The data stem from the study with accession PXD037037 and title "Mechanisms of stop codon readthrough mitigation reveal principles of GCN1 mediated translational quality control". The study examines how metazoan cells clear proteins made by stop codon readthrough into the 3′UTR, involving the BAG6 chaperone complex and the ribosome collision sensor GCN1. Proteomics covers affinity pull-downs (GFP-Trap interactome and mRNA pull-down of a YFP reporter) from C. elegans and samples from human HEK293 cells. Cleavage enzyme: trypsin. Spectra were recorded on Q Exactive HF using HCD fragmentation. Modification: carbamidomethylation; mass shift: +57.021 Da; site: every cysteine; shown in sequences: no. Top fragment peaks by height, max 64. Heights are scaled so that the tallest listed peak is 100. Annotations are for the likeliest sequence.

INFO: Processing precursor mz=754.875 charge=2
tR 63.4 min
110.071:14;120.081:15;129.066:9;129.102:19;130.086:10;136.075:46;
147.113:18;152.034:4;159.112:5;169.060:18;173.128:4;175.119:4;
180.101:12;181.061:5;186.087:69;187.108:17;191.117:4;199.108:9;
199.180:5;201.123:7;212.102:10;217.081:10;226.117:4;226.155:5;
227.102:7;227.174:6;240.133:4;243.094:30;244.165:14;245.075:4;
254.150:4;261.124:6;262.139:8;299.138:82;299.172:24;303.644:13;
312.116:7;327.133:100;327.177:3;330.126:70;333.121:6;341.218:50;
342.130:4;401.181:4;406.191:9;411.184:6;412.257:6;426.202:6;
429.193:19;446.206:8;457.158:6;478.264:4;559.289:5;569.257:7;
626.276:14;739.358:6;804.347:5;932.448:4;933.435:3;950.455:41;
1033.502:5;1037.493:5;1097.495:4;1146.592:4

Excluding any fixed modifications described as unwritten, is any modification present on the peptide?
Yes, this peptide carries oxidation on M5 and deamidation on N13.

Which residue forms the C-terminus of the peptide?
K = lysine.

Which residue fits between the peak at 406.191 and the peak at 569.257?
Here the gap is 163.066, a match for tyrosine (Y) with its residue mass of 163.063.

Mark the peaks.
y1+ +K 147.113
y2+ +N[+0.9840] 262.139
y4+ +GS 406.191
y5+ +Y 569.257
y6+ +G 626.276
y7+ +I 739.358
y9+ +PN 950.455
y10+ +M[+15.9949] 1097.495
b2+ +GQ 186.087
b3+ +I 299.172
b4+ +L 412.257
b5+ +M[+15.9949] 559.289
y1-H2O+ 129.102
y1-NH3+ 130.086
y9-H2O+ 932.448
y9-NH3+ 933.435
b2-NH3+ 169.060
immonium Y 136.075

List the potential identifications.
GQILM[+15.9949]PNIGYGSN[+0.9840]K - 0.99

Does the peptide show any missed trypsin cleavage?
No missed sites.